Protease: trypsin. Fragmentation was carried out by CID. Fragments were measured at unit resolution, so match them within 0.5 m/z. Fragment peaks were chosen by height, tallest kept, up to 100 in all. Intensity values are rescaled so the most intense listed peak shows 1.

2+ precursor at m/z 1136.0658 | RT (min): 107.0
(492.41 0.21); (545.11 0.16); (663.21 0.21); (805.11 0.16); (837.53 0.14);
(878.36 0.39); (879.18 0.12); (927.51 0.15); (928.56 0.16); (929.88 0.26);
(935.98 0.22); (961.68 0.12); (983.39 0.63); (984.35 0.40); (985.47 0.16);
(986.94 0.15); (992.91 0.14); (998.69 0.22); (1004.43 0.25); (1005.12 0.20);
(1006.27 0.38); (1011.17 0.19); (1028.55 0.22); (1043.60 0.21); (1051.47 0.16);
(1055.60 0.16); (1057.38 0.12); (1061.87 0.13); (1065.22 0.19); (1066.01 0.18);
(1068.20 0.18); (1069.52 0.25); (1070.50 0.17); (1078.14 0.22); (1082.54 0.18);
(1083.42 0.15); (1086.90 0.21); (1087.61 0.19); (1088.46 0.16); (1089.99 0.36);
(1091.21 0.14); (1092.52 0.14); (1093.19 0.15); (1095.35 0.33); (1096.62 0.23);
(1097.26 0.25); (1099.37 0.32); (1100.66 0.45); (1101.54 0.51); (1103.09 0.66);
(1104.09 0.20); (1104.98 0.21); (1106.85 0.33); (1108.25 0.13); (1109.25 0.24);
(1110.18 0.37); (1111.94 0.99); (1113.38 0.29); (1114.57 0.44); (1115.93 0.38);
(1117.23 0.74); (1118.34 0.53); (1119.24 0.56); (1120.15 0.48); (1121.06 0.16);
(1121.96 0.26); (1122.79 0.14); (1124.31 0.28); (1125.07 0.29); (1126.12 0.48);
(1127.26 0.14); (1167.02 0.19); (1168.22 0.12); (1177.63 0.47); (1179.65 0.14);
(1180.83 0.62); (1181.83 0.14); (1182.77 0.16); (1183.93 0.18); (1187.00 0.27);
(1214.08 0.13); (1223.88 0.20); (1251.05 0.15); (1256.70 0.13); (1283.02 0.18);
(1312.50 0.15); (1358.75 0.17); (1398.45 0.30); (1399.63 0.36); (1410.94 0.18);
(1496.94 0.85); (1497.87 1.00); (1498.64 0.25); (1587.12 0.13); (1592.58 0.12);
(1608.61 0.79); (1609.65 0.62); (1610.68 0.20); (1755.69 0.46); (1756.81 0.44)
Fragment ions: nothing assigned
ID: no confident match
Measured neutral mass: 2270.117 Da